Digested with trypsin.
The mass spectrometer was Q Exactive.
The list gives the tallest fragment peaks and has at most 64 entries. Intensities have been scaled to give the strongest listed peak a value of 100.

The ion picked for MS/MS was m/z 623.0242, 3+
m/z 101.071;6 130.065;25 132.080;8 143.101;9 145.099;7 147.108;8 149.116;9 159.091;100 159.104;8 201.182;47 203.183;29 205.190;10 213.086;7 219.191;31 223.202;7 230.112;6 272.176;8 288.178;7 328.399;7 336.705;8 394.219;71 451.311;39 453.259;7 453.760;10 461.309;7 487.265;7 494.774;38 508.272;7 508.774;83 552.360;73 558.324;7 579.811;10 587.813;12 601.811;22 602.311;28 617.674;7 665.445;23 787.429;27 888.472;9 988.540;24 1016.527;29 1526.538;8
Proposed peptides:
- (itraq8)-RNPDTQWITK(itraq8): high, 99%
Monoisotopic mass: 1866.0573 Da; Intensity explained: 64%; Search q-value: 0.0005; Measured neutral mass: 1866.051 Da
Fragment annotation:
- 101.071: Q immonium
- 159.091: W immonium
- 213.086: internal PD
- 230.112: internal TQ
- 288.178: b2^2
- 336.705: b3^2
- 394.219: b4^2
- 451.311: y1
- 461.309: b1
- 508.774: b6^2
- 552.360: y2
- 558.324: b2-NH3
- 601.811: b7^2
- 602.311: b7^2+i
- 665.445: y3
- 787.429: b4
- 888.472: b5
- 988.540: a6
- 1016.527: b6